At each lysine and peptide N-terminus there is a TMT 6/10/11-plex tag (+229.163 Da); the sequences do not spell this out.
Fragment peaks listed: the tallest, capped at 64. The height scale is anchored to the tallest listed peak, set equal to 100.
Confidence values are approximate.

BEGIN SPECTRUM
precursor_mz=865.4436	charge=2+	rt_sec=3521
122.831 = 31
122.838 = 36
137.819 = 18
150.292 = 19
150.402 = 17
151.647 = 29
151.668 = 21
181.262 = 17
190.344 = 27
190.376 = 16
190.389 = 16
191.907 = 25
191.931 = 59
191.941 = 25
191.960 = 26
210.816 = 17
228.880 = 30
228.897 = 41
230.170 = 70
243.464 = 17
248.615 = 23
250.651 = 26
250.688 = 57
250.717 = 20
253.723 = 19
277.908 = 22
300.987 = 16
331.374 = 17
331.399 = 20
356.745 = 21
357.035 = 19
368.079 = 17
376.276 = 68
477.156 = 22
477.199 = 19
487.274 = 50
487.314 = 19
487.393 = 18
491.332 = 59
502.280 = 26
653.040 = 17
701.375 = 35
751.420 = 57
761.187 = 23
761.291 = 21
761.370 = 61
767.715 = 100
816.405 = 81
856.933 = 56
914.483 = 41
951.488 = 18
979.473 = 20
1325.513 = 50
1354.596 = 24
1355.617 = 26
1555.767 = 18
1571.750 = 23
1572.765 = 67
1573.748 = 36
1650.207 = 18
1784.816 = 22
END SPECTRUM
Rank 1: NGTAQDYPYDK
Est. probability: 99%
PTMs: only the fixed ones | Chemical formula: C71[13C]8H118N16[15N]2O25 | Precursor error: +0.1 ppm | Matched intensity: 25% | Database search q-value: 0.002
Peak annotations: cleaved tag at 230.170, y1 at 376.276, b3 at 502.280, b5 at 701.375, y4 at 751.420, b6 at 816.405, prec-NH3 2+ at 856.933, y5 at 914.483, b7 at 979.473, b10 at 1354.596

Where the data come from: Species of origin: Lacticaseibacillus rhamnosus. Conditions of this sample: strain: BS-Pro-8 (KCTC 15876BP); material: bacterial vesicles (extracellular vesicles and cell-derived vesicles, pooled); method: TMT 6-plex, nano-LC C18, Orbitrap Exploris 480; tmt channels: extracellular vesicles and cell-derived vesicles. Enzyme used for proteolysis: trypsin. Acquired with HCD fragmentation.